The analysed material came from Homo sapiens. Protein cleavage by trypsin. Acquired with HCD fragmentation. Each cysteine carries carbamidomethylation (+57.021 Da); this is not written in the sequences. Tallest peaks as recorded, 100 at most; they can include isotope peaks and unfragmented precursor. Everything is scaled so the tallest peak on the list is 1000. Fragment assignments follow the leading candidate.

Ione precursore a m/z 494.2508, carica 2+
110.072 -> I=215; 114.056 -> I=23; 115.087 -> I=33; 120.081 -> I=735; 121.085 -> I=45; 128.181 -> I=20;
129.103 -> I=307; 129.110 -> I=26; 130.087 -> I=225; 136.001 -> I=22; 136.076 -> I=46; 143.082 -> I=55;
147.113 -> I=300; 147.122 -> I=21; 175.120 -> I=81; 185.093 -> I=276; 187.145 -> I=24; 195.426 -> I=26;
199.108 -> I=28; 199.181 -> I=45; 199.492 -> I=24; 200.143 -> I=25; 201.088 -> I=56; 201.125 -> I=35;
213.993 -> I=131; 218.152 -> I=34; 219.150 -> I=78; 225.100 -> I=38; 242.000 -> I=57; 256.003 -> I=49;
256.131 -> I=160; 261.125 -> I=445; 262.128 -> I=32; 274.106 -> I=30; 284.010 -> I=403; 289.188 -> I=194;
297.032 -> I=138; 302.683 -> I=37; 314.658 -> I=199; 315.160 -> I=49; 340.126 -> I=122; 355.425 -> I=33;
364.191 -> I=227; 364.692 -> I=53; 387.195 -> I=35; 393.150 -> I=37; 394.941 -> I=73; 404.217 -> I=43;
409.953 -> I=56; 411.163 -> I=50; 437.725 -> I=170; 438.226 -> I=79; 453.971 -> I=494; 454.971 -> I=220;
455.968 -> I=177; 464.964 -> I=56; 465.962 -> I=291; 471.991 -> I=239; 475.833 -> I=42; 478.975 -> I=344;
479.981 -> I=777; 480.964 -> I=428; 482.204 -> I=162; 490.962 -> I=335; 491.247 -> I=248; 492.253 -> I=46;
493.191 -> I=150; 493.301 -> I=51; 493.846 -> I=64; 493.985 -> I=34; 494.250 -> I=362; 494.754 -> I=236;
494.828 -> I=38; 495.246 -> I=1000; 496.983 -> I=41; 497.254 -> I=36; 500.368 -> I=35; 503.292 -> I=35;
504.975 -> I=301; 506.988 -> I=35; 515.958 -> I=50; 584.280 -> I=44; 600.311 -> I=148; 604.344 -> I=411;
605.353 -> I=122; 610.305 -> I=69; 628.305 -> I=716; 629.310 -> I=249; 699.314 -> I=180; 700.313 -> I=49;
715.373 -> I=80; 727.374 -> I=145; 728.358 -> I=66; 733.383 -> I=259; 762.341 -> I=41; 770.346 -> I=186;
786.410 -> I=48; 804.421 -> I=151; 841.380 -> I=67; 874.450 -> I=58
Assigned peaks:
y1 147.113
y2 218.152
y3 289.188
y4 404.217
y5 491.247
y6 628.305
y6(2+) 314.658
y7 727.374
y7(2+) 364.191
y8 874.450
y8(2+) 437.725
b1 114.056
b2 261.125
b4 497.254
b5 584.280
b6 699.314
b7 770.346
b8 841.380
y1-H2O 129.103
y1-NH3 130.087
y2-NH3 201.125
y4-NH3 387.195
y6-H2O 610.305
prec(2+) 494.250
internal SDA 274.106
internal HSD 340.126
internal HSDA 411.163
H immonium 110.072
F immonium 120.081
F immonium M+1 121.085
b2 M+1 262.128
y6(2+) M+1 315.160
y7(2+) M+1 364.692
y8(2+) M+1 438.226
y5 M+1 492.253
prec(2+) M+1 494.754
y6 M+1 629.310
b6 M+1 700.313
First choice: (ac)-AFVHSDAAK (99%)
Modified residues: acetylation on the N-terminus | Elemental formula: C44H66N12O14 | Calculated monoisotopic mass: 986.4821 Da | Precursor error: +5.0 ppm | Share of listed intensity explained: 42% | Protein: Regulator of G-protein signaling 1 (RGS1, Q08116) | Organism: Homo sapiens | Order not shown by the fragments: none